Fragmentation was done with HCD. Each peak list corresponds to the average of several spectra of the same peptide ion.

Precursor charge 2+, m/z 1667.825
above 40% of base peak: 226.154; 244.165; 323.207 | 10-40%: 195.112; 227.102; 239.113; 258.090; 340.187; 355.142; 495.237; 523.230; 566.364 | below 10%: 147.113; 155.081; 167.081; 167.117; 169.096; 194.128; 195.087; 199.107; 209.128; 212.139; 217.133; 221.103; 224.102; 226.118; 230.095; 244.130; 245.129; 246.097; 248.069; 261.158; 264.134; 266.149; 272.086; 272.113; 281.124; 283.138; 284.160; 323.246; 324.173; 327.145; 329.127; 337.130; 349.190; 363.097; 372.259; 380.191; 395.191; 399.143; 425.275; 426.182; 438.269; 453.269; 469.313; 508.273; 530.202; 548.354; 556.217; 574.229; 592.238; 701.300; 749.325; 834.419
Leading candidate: SC[+57.0215]DKTHTC[+57.0215]PPC[+57.0215]PAPELLGGPSVFLFPPKPK 0.90
PTMs: carbamidomethylation on C2, carbamidomethylation on C8 and carbamidomethylation on C11; Theoretical neutral mass: 3333.6348 Da; Matched intensity: 58%; Cleavages seen: 8 of 29
Fragment annotation:
  147.113 y1
  226.154 y2-18
  244.165 y2
  248.069 b2
  266.149 int(PAP)
  284.160 int(PSV)
  323.207 int(PPK)
  329.127 int(C[+57.0215]PA)
  340.187 int(PEL)
  355.142 int(C[+57.0215]PP)
  363.097 b3
  372.259 y3
  395.191 int(PAPE)
  399.143 int(HTC[+57.0215])
  426.182 int(PC[+57.0215]PA)
  453.269 int(PELL)
  469.313 y4
  508.273 int(PAPEL)
  523.230 int(PPC[+57.0215]PA)
  566.364 y5
  574.229 b5-18
  592.238 b5